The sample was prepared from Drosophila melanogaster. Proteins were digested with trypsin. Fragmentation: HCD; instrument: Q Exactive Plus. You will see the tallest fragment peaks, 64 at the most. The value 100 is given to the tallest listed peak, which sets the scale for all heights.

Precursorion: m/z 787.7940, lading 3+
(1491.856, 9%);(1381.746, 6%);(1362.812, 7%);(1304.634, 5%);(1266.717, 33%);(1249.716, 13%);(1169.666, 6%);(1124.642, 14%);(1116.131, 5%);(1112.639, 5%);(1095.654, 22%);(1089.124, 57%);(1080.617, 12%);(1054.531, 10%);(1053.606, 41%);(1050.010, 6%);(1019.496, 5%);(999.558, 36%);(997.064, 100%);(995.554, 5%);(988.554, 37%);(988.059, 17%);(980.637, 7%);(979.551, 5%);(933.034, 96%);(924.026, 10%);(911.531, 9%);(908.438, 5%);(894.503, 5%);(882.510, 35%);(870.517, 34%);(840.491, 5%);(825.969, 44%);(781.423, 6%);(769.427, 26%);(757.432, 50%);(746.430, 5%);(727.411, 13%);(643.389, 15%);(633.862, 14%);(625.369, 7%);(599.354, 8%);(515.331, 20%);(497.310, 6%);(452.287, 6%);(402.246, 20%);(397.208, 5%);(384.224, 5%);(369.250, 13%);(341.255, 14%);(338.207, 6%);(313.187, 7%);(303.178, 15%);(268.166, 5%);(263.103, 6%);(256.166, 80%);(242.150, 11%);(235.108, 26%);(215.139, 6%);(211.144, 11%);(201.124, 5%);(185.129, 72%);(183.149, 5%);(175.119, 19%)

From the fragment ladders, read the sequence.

The precursor m/z of 787.7940 at charge 3+ translates to a neutral mass of 2360.360 Da.

y ions: C-terminus first, starting mass water plus a proton (19.018):
y1 175.119: +156.101 = R
y2 303.178: +128.059 = Q
y3 402.246: +99.068 = V
y4 515.331: +113.085 = L/I
y5 643.389: +128.058 = Q
y6 757.432: +114.043 = N
y7 870.517: +113.085 = L/I
y8 999.558: +129.041 = E
y9 1112.639: +113.081 = L/I
y10 1169.666: +57.027 = G
y11 1266.717: +97.051 = P
y12 1381.746: +115.029 = D
Step from the final y ion to the whole peptide (MH+): 979.62 = a gap (residues unknown)

Beginning at a proton (1.007), read the b ions from the N-terminus:
b2 185.129: +184.122 = possibly A + L/I
b3 256.166: +71.037 = A
b4 369.250: +113.084 = L/I
b5 497.310: +128.060 = Q
b 1095.654: +598.344 = a gap (residues unknown)
b 1249.716: +154.062 = possibly G + P
b 1362.812: +113.096 = L/I
b 1491.856: +129.044 = E

b 497.310 plus y 1381.746 differs from the neutral mass plus two protons by 483.32 = a gap (residues unknown)

The steps fix [gap 184.122]ALQ[gap 483.32]DPGLELNQLVQR, where a mass stands for residues that they leave open. Read L as L or I.

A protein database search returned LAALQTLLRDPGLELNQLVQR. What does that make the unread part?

LA accounts for the 184.122 gap (calc. 184.121).
TLLR accounts for the 483.32 gap (calc. 483.317).
Whole peptide: calculated 2360.354 Da, measured 2360.360.

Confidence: secure, 99%
Peak assignments:
y1 175.12
b2 185.13
int. TL 215.14
int. LQ 242.15
b3 256.17
int. PGL 268.17
y2 303.18
int. ALQ 313.19
a4 341.26
b4 369.25
int. AALQ 384.22
int. PGLE 397.21
y3 402.25
b5 497.31
y4 515.33
b12²⁺ 625.37
y11²⁺ 633.86
y5 643.39
b14²⁺ 746.43
y6 757.43
y13²⁺ 769.43
y14²⁺ 825.97
y7 870.52
y15²⁺ 882.51
b17²⁺ 924.03
y16²⁺ 933.03
y17-H2O²⁺ 988.06
y17-NH3²⁺ 988.55
y17²⁺ 997.06
y8 999.56
y18²⁺ 1053.61
y19-NH3²⁺ 1080.62
y19²⁺ 1089.12
b10 1095.65
y9 1112.64
y20-NH3²⁺ 1116.13
y20²⁺ 1124.64
y10 1169.67
b12 1249.72
y11 1266.72
b13 1362.81
y12 1381.75
b14 1491.86